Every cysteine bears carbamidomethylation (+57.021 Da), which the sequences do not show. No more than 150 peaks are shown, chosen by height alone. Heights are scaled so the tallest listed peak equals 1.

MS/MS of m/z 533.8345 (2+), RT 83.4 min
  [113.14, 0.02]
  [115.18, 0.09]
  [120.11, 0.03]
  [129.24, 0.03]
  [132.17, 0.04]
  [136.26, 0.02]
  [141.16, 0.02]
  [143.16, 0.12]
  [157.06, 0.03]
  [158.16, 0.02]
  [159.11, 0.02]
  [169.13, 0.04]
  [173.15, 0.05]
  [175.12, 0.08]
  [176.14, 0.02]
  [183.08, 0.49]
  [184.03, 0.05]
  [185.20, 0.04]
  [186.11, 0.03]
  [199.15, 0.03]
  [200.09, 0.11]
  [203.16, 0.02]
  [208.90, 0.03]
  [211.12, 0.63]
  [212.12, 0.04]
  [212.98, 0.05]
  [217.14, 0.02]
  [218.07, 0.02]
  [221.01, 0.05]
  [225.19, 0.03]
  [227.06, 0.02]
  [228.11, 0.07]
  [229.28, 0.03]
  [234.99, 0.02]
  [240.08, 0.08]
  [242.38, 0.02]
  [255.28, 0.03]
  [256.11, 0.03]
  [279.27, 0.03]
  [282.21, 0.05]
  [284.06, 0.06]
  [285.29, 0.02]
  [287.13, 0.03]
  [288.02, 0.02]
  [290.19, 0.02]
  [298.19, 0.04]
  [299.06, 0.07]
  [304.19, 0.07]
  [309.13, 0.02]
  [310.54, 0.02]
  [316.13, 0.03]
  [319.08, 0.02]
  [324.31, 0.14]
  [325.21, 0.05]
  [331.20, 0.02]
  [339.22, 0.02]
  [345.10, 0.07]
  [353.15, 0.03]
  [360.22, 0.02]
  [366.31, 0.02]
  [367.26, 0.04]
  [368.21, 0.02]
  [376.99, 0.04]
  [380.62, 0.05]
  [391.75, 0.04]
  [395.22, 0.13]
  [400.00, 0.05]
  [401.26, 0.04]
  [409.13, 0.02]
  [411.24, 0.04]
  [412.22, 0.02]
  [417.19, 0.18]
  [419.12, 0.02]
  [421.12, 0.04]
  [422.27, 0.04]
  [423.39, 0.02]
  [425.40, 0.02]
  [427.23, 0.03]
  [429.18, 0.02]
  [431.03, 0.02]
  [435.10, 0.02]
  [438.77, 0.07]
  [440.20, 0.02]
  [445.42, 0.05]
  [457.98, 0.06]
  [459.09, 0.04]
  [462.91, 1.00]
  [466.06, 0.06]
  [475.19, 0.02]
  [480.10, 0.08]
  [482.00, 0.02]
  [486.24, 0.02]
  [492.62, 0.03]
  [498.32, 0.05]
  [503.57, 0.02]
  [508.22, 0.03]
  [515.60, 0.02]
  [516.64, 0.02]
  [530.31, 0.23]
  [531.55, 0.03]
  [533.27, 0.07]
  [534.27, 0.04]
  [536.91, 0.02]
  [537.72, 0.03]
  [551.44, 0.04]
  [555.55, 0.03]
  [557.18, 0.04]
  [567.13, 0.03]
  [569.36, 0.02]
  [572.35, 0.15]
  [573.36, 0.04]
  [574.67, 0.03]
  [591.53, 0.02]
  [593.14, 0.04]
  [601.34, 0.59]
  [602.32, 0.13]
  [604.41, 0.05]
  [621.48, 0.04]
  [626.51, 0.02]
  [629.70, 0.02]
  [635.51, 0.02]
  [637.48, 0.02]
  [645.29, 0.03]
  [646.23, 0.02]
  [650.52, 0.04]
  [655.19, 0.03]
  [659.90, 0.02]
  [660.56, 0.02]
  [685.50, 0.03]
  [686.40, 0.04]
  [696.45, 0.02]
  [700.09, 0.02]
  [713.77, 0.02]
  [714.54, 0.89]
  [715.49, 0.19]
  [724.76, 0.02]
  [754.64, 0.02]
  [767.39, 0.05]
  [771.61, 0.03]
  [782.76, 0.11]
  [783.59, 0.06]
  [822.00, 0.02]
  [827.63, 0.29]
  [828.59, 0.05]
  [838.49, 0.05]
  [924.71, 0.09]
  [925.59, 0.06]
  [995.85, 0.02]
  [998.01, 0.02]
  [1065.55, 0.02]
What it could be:
1. AAPLLALLER [99%]
Error: -0.2 ppm
Explained intensity: 42%
Cleavages seen: 8 of 9
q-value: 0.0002
Observed mass: 1065.654 Da
Fragment matches: a2 at 115.18, b2 at 143.16, y1 at 175.12, b3 at 240.08, y2 at 304.19, b4 at 353.15, y3 at 417.19, y8^2 at 462.91, y4 at 530.31, y5 at 601.34, y5+i at 602.32, b7 at 650.52, y6-H2O at 696.45, y6 at 714.54, y6+i at 715.49, y7 at 827.63, y7+i at 828.59, y8 at 924.71, y8+i at 925.59

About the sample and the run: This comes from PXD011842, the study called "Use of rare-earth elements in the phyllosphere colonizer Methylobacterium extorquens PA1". The sample was obtained from Methylorubrum extorquens PA1. Sample conditions: strain: PA1; material: bacterial cells. For digestion, trypsin was used. Peptides were fragmented with HCD and the spectra were recorded on Orbitrap Fusion. Fragment tolerance: 0.5 m/z.